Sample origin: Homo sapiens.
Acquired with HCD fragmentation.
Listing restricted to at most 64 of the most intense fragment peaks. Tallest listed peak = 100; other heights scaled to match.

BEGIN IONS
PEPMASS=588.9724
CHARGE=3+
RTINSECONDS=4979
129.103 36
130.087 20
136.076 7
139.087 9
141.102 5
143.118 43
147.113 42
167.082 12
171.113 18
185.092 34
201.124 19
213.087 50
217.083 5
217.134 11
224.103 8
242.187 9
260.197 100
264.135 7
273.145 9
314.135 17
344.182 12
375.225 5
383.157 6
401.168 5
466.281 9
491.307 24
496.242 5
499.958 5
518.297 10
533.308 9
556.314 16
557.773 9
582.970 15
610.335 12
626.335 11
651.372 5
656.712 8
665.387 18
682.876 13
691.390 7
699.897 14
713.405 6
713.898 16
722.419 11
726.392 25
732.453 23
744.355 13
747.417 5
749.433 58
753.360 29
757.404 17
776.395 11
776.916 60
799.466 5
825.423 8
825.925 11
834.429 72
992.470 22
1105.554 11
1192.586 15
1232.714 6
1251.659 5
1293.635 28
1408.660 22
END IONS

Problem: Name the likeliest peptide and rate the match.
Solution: PDTSLSELRDIYDLK
Probability correct: 0.99

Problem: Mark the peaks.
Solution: 147.113 is y(1) +K; 260.197 is y(2) +L; 375.225 is y(3) +D; 651.372 is y(5) +IY; 518.297 is y(8)++ +LRD; 1251.659 is y(10) +SE; 626.335 is y(10)++; 682.876 is y(11)++ +L; 726.392 is y(12)++ +S; 776.916 is y(13)++ +T; 834.429 is y(14)++ +D; 213.087 is b(2) +PD; 314.135 is b(3) +T; 401.168 is b(4) +S; 557.773 is b(10)++; 753.360 is b(13)++ +IYD; 129.103 is y(1)-H2O; 130.087 is y(1)-NH3; 242.187 is y(2)-H2O; 825.423 is y(14)-H2O++; 383.157 is b(4)-H2O; 496.242 is b(5)-H2O; 744.355 is b(13)-H2O++; 185.092 is a(2); 582.970 is parent-H2O+++; 201.124 is int(SL); 217.083 is int(DT); 136.076 is immonium Y; 825.925 is y(14)-H2O++ M+1

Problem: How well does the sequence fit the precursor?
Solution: The calculated m/z equals 588.9720; accordingly, the error equals +0.7 ppm.

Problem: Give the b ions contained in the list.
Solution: b2, b3, b4, b10 and b13.

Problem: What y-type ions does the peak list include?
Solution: y1, y2, y3, y5, y8, y10, y11, y12, y13 and y14.